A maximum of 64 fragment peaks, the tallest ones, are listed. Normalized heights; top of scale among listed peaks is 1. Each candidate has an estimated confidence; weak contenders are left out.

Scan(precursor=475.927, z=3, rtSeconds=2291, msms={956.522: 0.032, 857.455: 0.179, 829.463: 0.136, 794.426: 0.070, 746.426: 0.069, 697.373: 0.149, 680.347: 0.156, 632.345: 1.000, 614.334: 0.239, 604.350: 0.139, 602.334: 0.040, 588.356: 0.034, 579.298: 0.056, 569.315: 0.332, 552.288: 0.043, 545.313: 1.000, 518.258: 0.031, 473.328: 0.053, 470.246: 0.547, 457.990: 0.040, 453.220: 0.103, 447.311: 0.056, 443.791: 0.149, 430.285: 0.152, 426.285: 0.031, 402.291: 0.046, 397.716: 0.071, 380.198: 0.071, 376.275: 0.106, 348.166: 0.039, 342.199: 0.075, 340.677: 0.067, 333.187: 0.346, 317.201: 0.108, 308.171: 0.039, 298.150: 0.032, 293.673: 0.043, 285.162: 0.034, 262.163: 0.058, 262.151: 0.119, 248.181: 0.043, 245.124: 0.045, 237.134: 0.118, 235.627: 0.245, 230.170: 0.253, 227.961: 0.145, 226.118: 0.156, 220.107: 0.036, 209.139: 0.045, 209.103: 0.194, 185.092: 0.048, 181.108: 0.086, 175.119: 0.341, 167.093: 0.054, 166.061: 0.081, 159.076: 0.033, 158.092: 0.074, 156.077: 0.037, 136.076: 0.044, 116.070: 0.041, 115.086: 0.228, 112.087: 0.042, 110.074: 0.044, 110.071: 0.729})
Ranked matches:
#1 [TMT6plex]-SLDSPQVHASR (prob. 99%)
Formula: C57[13C]4H101N18[15N]O20 | Theoretical neutral mass: 1424.7575 Da | Cleavages seen: 10 of 10 | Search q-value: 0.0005 | From protein: Heat shock protein 83 (Hsp83, P02828) | Location: 662-672 | Observed mass: 1424.759 Da | Residues whose order the peaks leave open: none
Identified fragments: 110.071 [Imm-H] | 112.087 [Imm-R-NH3] | 158.092 [y1-NH3] | 159.076 [internal-AS] | 175.119 [y1] | 181.108 [internal-HA-CO] | 185.092 [internal-SP] | 209.103 [internal-HA] | 209.139 [internal-VH-CO] | 226.118 [internal-PQ] | 230.170 [tag ion] | 235.627 [y4++] | 237.134 [internal-VH] | 245.124 [y2-NH3] | 262.151 [y2] | 285.162 [y5++] | 308.171 [internal-VHA] | 317.201 [b1] | 333.187 [y3] | 340.677 [y6-NH3++] | 397.716 [y7++] | 402.291 [a2] | 430.285 [b2] | 453.220 [y4-NH3] | 470.246 [y4] | 545.313 [b3] | 552.288 [y5-NH3] | 569.315 [y5] | 604.350 [a4] | 614.334 [b4-H2O] | 632.345 [b4] | 680.347 [y6-NH3] | 697.373 [y6] | 794.426 [y7] | 829.463 [a6] | 857.455 [b6] | 956.522 [b7]

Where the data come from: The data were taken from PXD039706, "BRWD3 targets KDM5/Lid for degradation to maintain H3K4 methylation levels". This sample is of Drosophila melanogaster origin. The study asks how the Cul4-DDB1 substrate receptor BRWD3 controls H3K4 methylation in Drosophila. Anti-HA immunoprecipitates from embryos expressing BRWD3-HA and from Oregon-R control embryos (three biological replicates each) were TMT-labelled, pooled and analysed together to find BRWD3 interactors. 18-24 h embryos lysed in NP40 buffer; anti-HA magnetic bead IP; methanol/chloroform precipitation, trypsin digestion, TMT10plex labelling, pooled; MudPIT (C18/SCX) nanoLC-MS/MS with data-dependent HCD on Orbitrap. Sample details: material: embryos; time: 18-24 h after egg laying; extract: anti-HA immunoprecipitation; mixed conditions: BRWD3-HA IP and Oregon-R control IP, 3 replicates each. The digestion used trypsin. Fragmentation by HCD; spectra measured on Orbitrap Fusion.